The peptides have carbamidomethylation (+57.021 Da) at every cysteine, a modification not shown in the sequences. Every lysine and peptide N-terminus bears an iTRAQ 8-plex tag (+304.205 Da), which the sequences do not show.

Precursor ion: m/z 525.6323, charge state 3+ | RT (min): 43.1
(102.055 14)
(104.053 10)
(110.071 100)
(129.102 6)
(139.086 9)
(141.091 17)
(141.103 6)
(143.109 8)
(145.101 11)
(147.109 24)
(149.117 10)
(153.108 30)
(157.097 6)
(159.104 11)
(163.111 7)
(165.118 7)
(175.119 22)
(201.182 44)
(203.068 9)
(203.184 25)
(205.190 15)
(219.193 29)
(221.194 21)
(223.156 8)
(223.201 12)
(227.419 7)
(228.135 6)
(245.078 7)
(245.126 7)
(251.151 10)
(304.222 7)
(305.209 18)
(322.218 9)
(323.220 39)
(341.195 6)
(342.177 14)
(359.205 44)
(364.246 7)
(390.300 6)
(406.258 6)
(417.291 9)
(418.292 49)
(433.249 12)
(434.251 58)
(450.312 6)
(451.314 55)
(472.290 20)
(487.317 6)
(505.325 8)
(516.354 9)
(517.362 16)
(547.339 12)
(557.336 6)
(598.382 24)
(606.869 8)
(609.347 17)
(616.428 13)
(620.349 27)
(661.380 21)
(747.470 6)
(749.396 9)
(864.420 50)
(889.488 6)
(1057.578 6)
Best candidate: LSDEDLFK - confident
Modifications: only the fixed ones; Formula: C57[13C]14H115N15[15N]2O22; Theoretical neutral mass: 1573.8813 Da; Bonds covered: 7 of 7; Neutral mass: 1573.875 Da
Marked peaks:
102.055 imm(E)
305.209 whole tag
390.300 a1
418.292 b1
451.314 y1
487.317 b2-H2O
505.325 b2
598.382 y2
620.349 b3
749.396 b4
864.420 b5

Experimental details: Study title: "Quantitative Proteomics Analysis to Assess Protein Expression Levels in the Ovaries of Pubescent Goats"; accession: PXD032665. The sample is from Capra hircus. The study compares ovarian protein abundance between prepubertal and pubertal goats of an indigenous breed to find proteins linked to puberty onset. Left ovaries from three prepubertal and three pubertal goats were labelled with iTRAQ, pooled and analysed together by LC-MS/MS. Recorded for this sample: strain: Anhui white goat; material: ovary; itraq mix: prepubertal and pubertal ovaries. enzyme=trypsin. Measurements were performed with Q Exactive HF as the instrument.